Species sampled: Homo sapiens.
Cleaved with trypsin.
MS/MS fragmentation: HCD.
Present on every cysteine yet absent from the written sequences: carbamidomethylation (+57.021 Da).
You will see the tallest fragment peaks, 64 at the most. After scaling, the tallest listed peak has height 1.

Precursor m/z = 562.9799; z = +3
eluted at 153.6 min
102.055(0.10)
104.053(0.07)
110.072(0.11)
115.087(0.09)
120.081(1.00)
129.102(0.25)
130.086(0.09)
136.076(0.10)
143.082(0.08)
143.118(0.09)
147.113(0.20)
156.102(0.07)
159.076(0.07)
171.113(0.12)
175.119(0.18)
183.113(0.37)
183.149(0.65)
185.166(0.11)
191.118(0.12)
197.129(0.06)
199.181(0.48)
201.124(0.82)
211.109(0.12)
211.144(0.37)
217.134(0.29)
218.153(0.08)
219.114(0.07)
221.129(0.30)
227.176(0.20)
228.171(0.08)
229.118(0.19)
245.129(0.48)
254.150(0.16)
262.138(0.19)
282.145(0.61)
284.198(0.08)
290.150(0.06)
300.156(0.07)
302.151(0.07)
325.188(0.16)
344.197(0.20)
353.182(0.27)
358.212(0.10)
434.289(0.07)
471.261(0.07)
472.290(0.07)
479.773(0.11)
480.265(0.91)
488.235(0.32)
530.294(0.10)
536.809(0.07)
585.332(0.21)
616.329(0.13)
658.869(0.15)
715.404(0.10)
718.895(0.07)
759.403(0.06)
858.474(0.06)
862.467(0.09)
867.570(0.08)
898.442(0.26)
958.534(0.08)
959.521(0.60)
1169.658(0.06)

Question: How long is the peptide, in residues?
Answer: The peptide has 15 residues.

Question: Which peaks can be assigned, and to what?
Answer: 147.11: y1 +K, 262.14: y2 +N[Deamidated], 488.24: y4 +PE, 616.33: y5 +K, 715.40: y6 +V, 862.47: y7 +F, 959.52: y8 +P, 480.27: y8^2, 536.81: y9^2 +L, 1169.66: y10 +P, 585.33: y10^2, 658.87: y11^2 +F, 229.12: b2 +EV, 300.16: b3 +A, 129.10: y1-H2O, 130.09: y1-NH3, 471.26: y8-H2O^2, 211.11: b2-H2O, 282.15: b3-H2O, 353.18: b4-H2O, 102.06: a1, 201.12: a2, 115.09: int. AA-CO, 143.08: int. AA, 143.12: int. VA-CO, 171.11: int. VA, 183.15: int. PL-CO, 191.12: int. AF-CO, 211.14: int. PL, 217.13: int. FP-CO, 219.11: int. AF, 228.17: int. VK, 245.13: int. FP, 290.15: int. AAF, 344.20: int. PFV, 358.21: int. FPL, 472.29: int. PFVK, 120.08: immonium F

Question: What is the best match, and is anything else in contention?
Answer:
- EVAAFPLPFVKPEN[Deamidated]K, 0.90

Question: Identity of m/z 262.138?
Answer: m/z 262.138 represents y2, namely the last 2 residues (NK), charge 1+.

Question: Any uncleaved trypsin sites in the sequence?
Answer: Missed cleavages: none.

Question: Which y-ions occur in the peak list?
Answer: y1, y2, y4, y5, y6, y7, y8, y9, y10 and y11.

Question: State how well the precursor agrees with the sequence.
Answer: The deviation from the calculated m/z of 562.9749 is +8.9 ppm.